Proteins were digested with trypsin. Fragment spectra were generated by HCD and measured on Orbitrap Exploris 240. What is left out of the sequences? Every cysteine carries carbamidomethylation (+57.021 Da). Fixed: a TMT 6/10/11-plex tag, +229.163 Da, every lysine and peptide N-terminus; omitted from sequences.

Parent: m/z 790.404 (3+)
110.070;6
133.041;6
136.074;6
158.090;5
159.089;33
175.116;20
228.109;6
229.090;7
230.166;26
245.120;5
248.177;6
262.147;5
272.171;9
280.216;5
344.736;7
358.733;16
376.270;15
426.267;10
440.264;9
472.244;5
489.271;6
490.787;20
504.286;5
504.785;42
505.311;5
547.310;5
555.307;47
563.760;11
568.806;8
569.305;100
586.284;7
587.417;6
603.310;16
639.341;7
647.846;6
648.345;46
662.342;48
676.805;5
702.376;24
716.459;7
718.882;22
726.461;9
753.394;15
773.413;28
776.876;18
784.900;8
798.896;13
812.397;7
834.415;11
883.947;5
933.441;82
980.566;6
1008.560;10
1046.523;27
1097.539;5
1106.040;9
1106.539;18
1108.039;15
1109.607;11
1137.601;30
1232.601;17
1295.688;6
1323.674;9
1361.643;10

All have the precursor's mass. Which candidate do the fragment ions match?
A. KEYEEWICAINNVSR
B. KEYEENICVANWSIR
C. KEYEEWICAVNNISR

The answer is C. Matched fragment ions of the b and y series: 21 for A, 11 for B and 24 for C.

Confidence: 99%
Annotation:
- 569.305: b5^2
- 933.441: y8
- 662.342: b6^2
- 504.785: b4^2
- 159.089: immonium W
- 1137.601: b5
- 773.413: y7
- 1046.523: y9
- 230.166: tag ion
- 702.376: y6
- 718.882: b7^2
- 175.116: y1
- 1232.601: y10
- 603.310: y5
- 358.733: b2^2
- 798.896: b8^2
- 834.415: b9^2
- 1109.607: a5
- 1361.643: y11
- 1008.560: b4
- 1323.674: b6
- 440.264: b3^2
- 716.459: b2
- 586.284: y5-NH3
- 229.090: int(NN)
- 1295.688: a6
- 136.074: immonium Y
- 980.566: a4
- 489.271: y4
- 587.417: b1
- 133.041: immonium C(cam)
- 472.244: y4-NH3
- 158.090: y1-NH3
- 883.947: b10^2
- 262.147: y2
- 245.120: y2-NH3